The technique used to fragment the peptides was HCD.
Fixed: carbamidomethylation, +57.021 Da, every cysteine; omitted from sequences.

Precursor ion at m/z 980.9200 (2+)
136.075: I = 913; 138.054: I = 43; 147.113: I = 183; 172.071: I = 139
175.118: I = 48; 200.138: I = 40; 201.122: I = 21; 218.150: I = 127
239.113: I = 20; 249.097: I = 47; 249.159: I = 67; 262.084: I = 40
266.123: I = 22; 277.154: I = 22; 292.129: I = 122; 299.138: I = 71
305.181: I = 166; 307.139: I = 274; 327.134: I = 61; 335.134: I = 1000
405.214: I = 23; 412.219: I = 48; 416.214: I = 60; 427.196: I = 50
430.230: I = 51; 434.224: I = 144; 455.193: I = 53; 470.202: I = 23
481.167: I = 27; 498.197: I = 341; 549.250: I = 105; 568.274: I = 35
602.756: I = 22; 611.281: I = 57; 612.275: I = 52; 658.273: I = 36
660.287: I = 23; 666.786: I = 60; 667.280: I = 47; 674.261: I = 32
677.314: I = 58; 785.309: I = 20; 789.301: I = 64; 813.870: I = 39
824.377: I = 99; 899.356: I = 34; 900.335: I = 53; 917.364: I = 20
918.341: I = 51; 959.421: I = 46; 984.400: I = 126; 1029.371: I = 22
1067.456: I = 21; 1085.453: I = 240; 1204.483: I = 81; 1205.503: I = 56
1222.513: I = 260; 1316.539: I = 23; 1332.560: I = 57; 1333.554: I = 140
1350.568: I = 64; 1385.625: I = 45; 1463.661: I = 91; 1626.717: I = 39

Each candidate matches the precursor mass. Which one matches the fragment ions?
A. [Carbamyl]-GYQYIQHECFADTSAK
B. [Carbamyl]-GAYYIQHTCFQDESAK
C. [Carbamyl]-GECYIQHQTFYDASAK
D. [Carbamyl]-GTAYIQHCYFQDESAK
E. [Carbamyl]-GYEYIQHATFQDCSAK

Best fit: B

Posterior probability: 90%
Annotation: y1 +K 147.113, y2 +A 218.150, y3 +S 305.181, y4 +E 434.224, y5 +D 549.250, y6 +Q 677.314, y7 +F 824.377, y8 +C 984.400, y9 +T 1085.453, y10 +H 1222.513, y11 +Q 1350.568, y12 +I 1463.661, y13 +Y 1626.717, y13 2+ 813.870, b2 +[Carbamyl]-GA 172.071, b3 +Y 335.134, b4 +Y 498.197, b5 +I 611.281, y2-H2O 200.138, y2-NH3 201.122, y4-H2O 416.214, y6-NH3 660.287, y10-H2O 2+ 602.756, y11-H2O 1332.560, y11-NH3 1333.554, y11-H2O 2+ 666.786, y11-NH3 2+ 667.280, b15-NH3 2+ 899.356, a3 307.139, a4 470.202, HT internal 239.113, YI-CO internal 249.159, TC internal 262.084, QH internal 266.123, YI internal 277.154, YY-CO internal 299.138, YY internal 327.134, YIQ internal 405.214, YYIQ internal 568.274, imm(Y) 136.075